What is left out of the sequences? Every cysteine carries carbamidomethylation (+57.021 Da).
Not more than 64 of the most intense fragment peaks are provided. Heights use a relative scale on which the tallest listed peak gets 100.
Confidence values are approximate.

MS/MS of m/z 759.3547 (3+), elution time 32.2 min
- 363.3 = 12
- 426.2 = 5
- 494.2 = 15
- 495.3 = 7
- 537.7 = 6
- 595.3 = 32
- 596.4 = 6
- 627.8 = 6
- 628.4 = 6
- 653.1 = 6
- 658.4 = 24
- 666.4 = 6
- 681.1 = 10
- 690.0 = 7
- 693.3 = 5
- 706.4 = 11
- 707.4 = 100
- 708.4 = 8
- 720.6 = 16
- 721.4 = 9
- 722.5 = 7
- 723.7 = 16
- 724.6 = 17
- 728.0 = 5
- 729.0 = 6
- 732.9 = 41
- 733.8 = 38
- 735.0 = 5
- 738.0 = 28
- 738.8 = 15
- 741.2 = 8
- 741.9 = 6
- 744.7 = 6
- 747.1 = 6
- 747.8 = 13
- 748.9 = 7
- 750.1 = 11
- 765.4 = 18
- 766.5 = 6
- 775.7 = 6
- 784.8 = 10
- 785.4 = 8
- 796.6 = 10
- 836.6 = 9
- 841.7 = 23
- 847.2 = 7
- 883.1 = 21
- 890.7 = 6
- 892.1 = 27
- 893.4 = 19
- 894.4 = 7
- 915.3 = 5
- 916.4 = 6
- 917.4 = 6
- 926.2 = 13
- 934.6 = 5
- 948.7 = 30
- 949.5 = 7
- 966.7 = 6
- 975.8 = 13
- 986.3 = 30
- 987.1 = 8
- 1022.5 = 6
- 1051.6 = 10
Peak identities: 363.3 [y3], 494.2 [y4], 595.3 [y5], 765.4 [y7], 893.4 [y9], 1022.5 [y10], 681.1 [y14(2+)], 796.6 [y16(2+)], 847.2 [y17(2+)], 890.7 [y18(2+)], 926.2 [y19(2+)], 975.8 [y20(2+)], 426.2 [b3], 916.4 [b8], 627.8 [b12(2+)], 784.8 [b16(2+)], 841.7 [b17(2+)], 892.1 [b18(2+)], 986.3 [b20(2+)], 1051.6 [b21(2+)], 883.1 [b18-H2O(2+)], 948.7 [b19-H2O(2+)], 596.4 [y5 13C], 766.5 [y7 13C], 894.4 [y9 13C]
Matches: {"YYVASTACGPALEGAGLTMGMR": "99%"}
Mods: only the fixed ones
Chemical formula: C97H154N26O31S3
Mass error: -0.6 ppm
Matched intensity: 41%
Bonds covered: 15 of 21
Neutral mass: 2275.042 Da
Stretches of unproven order: A7-C8, G9-L12, G14-A15

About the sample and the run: organism=Eubacterium limosum. Conditions of this sample: strain: ATCC 8486; material: cells; medium: defined medium with 50 mM proline betaine; treatment: growth substrate proline betaine. Proteins were digested with trypsin. The instrument used was Orbitrap Fusion. MS2 resolution: low (0.5 m/z tolerance).